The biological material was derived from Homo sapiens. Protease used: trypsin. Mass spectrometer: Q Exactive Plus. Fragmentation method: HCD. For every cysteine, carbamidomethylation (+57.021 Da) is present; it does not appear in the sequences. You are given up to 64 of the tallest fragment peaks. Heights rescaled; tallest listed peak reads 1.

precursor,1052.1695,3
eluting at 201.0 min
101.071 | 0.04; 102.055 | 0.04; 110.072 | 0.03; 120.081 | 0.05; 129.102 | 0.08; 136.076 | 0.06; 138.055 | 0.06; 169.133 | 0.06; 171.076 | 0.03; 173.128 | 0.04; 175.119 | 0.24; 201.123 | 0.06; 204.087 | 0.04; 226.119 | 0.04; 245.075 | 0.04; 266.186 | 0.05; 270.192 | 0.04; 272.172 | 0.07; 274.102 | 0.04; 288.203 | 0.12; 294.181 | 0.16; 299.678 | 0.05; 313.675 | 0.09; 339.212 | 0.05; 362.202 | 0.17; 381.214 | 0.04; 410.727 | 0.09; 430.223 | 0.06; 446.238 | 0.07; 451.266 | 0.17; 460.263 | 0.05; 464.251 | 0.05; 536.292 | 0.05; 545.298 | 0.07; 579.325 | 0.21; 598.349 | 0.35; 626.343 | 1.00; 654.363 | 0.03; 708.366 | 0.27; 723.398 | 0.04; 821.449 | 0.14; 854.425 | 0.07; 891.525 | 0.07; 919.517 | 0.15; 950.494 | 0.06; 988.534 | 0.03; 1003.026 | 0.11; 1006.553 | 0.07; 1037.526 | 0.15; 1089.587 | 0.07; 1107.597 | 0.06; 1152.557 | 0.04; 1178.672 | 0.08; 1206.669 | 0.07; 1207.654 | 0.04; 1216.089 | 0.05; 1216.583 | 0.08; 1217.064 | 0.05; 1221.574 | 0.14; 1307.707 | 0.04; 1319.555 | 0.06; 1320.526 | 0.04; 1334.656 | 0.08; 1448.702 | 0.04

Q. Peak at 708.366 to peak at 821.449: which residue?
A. The difference is 113.083, which corresponds to leucine or isoleucine (L/I), residue mass 113.084.

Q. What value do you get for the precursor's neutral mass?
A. 3153.487 Da [(m/z − 1.00728) × 3].

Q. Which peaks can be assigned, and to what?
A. b5 626.34; a5 598.35; y5 708.37; y1 175.12; y4 579.33; b6^2+ 362.20; y3 451.27; internal-PVP 294.18; b8 919.52; y8 1037.53; y6 821.45; y10-H3PO4 1221.57; y2 288.20; b7^2+ 410.73; b5^2+ 313.68; y22-H3PO4^2+ iso1 1216.58; y11-H3PO4 1334.66; a11 1178.67; b11 1206.67; b10-H2O 1089.59; a8 891.53; b10-H2O^2+ 545.30; b9 1006.55; internal-TV 201.12; b3 430.22; imm(Y) 136.08; y7 950.49; b10 1107.60; y10 1319.56; b8^2+ 460.26; y22-H3PO4^2+ 1216.09; internal-PPVS 381.21; b12 1307.71; y9 1152.56; internal-TV-CO 173.13; internal-TGD 274.10; imm(Q) 101.07; b2 270.19; y12-H3PO4 1448.70; imm(E) 102.06; b6 723.40; internal-DE 245.08; b9-H2O 988.53; b12^2+ 654.36

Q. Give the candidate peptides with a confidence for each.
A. RICPVPPVSTVTGDENIS(ph)DSEIEQYLR
Assignment confidence: high